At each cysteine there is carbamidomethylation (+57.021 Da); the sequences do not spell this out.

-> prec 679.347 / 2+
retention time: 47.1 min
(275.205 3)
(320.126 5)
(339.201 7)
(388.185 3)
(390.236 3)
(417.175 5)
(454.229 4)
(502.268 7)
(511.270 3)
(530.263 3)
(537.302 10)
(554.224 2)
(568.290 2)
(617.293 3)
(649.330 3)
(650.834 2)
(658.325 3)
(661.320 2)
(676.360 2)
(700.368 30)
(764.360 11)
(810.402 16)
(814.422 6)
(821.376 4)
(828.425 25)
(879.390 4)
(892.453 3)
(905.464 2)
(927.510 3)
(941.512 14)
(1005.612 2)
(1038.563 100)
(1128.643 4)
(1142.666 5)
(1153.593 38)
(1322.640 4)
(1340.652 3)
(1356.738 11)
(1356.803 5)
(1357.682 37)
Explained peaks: 275.21 -> y(2) +KK | 390.24 -> y(3) +D | 537.30 -> y(4) +F | 700.37 -> y(5) +Y | 828.43 -> y(6) +Q | 941.51 -> y(7) +L | 1038.56 -> y(8) +P | 1153.59 -> y(9) +D | 650.83 -> y(10)²⁺ +F | 320.13 -> b(3) +GFD | 417.18 -> b(4) +P | 530.26 -> b(5) +L | 658.33 -> b(6) +Q | 821.38 -> b(7) +Y | 511.27 -> y(8)-NH3²⁺ | 568.29 -> y(9)-H2O²⁺ | 502.27 -> a(5) | 1357.68 -> p | 339.20 -> PLQ internal | 454.23 -> DPLQ internal | 554.22 -> QYFD internal | 764.36 -> PLQYFD internal
Sequences that fit:
1. GFDPLQYFDKK (confidence 0.99)
Calculated monoisotopic mass: 1356.6714 Da
Explained intensity: 80%
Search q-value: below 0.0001
From protein: 3-oxoacyl-[acyl-carrier-protein] synthase 2 (fabF, A0A3M7TJD1)
Protein positions: 56-66
Order not fixed by the main ion series: none

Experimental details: The material is from Chryseobacterium nematophagum. Experimental condition: material: culture supernatant (secreted proteins); time: overnight culture; extract: TCA precipitation. Digestion protease: trypsin. Data acquired on timsTOF HT.